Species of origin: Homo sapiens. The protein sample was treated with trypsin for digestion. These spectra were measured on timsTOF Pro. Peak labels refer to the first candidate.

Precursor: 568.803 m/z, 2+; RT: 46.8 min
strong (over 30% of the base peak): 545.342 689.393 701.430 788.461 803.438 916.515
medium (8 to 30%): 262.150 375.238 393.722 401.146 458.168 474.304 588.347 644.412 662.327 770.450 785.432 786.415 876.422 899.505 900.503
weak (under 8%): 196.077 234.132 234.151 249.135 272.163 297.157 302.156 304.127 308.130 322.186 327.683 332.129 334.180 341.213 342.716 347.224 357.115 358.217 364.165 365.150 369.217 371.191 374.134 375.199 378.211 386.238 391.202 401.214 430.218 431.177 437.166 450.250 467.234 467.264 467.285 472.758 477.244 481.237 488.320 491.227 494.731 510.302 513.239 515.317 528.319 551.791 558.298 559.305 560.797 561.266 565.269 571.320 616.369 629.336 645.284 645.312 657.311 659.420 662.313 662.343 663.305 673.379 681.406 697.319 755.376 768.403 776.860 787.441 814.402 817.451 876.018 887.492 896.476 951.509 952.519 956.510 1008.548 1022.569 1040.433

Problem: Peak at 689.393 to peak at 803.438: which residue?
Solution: The step is 114.045; asparagine (N) has residue mass 114.043 and matches it.

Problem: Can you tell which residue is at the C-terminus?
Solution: R = arginine.

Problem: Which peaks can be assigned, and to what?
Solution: 262.15: y2+ | 375.24: y3+ | 474.30: y4+ | 588.35: y5+ | 689.39: y6+ | 803.44: y7+ | 916.52: y8+ | 334.18: b3+ | 663.31: b6+ | 571.32: y5-NH3+ | 785.43: y7-H2O+ | 786.42: y7-NH3+ | 899.51: y8-NH3+ | 450.25: y8-NH3++

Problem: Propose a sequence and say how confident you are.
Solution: GYLNTNVLSR
Conf.: 0.90
Next best: none close